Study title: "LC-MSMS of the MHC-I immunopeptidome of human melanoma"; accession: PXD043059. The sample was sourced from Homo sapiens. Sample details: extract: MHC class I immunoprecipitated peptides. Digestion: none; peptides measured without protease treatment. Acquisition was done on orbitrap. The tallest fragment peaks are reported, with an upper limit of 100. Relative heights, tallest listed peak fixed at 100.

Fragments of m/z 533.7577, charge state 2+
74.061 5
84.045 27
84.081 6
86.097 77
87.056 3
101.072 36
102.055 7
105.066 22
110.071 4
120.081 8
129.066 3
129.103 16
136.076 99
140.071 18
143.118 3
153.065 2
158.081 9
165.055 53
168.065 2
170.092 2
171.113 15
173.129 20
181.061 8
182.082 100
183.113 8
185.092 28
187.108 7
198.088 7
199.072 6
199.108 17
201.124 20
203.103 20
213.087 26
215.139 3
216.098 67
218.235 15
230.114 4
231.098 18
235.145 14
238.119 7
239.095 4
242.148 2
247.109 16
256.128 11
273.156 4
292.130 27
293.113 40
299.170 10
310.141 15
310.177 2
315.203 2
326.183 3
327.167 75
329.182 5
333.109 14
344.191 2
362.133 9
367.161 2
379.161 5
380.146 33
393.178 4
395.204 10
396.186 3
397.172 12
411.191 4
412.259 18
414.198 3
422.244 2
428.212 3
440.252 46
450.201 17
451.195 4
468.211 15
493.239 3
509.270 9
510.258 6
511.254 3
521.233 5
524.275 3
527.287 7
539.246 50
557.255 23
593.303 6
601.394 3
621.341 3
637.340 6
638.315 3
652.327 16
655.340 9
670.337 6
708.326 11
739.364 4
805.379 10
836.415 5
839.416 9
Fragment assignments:
mz,ion
74.061,imm. T
84.045,imm. E-H2O
86.097,imm. L/I
101.072,imm. Q
102.055,a1
129.066,int GA
136.076,imm. Y
171.113,int TP-CO
173.129,int IS-CO
182.082,y1
183.113,int IS-H2O
198.088,int SQ-H2O
199.108,int TP
201.124,int IS
203.103,a2
213.087,b2-H2O
216.098,int SQ
230.114,int TGA
231.098,b2
238.119,int PTG-H2O
256.128,int PTG
292.130,y2-H2O
293.113,y2-NH3
310.141,y2
327.167,int PTGA
329.182,int ISQ
379.161,y3-H2O
380.146,y3-NH3
397.172,y3
411.191,b4-H2O
440.252,int PTGAI
468.211,b5-H2O
510.258,y4
539.246,b6-H2O
557.255,b6
638.315,y6
652.327,b7-H2O
670.337,b7
739.364,y7
836.415,y8
Peptide: ETPTGAISQY
Confidence: almost certain, 99%
Next best: none
Elemental formula: C46H71N11O18
Calculated mass: 1065.4979 Da
Precursor error: +2.8 ppm
Matched intensity: 69%
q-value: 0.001
Source protein: TOG array regulator of axonemal microtubules protein 1 (TOGARAM1, Q9Y4F4)
Protein's organism: Homo sapiens
Residues the ladder does not order: E1-T2, G5-A6